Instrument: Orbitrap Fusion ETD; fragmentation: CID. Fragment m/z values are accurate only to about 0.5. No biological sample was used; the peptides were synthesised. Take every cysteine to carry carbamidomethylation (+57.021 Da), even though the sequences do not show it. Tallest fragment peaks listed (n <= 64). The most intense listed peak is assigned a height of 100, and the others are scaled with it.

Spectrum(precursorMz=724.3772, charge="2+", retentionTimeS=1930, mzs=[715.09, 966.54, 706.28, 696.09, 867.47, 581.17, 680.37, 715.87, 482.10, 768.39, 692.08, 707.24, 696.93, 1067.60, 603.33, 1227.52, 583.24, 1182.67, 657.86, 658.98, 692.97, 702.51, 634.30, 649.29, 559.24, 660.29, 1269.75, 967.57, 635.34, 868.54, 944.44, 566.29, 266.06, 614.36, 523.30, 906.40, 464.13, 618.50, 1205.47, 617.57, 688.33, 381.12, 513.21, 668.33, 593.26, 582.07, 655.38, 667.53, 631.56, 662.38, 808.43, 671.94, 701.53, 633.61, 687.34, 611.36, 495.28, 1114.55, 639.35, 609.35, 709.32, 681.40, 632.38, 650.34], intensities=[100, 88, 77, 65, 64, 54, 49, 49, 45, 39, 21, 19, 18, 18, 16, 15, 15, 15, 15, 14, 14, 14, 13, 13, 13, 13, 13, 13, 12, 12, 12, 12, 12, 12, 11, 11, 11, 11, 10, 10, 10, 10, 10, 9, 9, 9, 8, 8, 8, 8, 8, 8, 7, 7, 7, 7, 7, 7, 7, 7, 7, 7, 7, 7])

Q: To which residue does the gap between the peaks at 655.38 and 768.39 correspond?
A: Taking the difference yields 113.01, in agreement with leucine or isoleucine (L/I), residue mass 113.08.

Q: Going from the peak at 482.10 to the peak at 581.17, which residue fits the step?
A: Observed 99.07, residue mass 99.07, matched to valine (V).

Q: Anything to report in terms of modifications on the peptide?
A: No modifications to list.

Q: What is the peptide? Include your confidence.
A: IENGKLIVVTDSC
Assignment confidence: 0.99

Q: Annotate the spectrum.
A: parent-H2O^2 (715.09); b9 (966.54); b8 (867.47); y5 (581.17); y6 (680.37); y4 (482.10); b7 (768.39); b10 (1067.60); y11^2 (603.33); b11 (1182.67); b12 (1269.75); b9 isotope (967.57); b8 isotope (868.54); y2 (266.06); y8 (906.40); y4-H2O (464.13); y11 (1205.47); y3 (381.12); y12^2 (668.33); y5 isotope (582.07); b6 (655.38); y6-H2O (662.38); y6 isotope (681.40)